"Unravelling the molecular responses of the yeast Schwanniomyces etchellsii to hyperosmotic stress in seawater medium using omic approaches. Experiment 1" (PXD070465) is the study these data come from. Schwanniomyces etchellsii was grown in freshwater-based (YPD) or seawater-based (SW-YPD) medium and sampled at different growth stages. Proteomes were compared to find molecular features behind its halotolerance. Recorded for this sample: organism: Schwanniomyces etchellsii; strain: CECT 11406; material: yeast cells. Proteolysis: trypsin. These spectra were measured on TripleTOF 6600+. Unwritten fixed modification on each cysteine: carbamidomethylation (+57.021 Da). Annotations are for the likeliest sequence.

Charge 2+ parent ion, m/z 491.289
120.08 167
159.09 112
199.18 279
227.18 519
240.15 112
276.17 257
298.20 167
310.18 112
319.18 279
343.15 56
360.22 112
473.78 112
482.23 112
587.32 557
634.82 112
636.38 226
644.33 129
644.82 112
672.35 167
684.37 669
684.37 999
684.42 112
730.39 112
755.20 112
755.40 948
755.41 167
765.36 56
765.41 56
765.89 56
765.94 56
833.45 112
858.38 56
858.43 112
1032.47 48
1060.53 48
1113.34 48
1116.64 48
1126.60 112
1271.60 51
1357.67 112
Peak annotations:
- y7+, 755.40
- y6+, 684.37
- y5+, 587.32
- b2+, 227.18
- a2+, 199.18
- y2+, 276.17
ID: LLAPPVDTR
Confidence: 99%
Not ruled out: none found
Chemical formula: C44H76N12O13 | Calculated mass: 980.5655 Da | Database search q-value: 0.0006 | Neutral mass: 980.563 Da